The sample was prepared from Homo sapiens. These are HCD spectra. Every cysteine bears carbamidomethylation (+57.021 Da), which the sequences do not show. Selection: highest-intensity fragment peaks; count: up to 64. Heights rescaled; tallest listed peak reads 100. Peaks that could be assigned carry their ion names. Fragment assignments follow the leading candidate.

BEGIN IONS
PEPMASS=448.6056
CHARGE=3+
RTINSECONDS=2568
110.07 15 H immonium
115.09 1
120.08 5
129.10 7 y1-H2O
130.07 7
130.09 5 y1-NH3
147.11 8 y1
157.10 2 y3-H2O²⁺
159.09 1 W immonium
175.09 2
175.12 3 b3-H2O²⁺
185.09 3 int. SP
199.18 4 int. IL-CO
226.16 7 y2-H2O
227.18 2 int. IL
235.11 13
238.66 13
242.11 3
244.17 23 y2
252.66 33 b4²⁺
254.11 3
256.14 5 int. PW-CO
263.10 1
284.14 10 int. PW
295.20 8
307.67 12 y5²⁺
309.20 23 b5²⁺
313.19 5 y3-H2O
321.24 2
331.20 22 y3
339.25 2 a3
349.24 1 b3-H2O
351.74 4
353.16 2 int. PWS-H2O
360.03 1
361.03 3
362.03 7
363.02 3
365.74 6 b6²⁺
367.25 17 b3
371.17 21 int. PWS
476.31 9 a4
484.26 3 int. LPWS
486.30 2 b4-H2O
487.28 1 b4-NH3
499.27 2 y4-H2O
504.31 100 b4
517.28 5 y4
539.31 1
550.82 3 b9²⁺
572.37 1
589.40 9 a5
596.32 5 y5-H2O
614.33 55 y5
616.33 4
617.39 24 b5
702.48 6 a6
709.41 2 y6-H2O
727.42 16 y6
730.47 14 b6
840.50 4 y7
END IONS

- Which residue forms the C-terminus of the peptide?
  Lysine [K].

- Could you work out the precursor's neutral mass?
  Result 1342.795 Da; calc: (m/z − 1.00728) × 3.

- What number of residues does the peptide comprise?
  It has 11 residues.

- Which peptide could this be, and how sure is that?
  {"RPLHILPWSPK": "99%"}

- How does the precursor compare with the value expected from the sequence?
  The calculated m/z comes out at 448.6031, for an error of +5.6 ppm.

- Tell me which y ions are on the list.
  y1, y2, y3, y4, y5, y6 and y7.

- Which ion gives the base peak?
  The identity of the m/z 504.31 peak is b4: the first 4 residues (RPLH), charge 1+.

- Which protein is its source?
  Pancreatic triacylglycerol lipase (PNLIP, P16233), residues 39 to 49.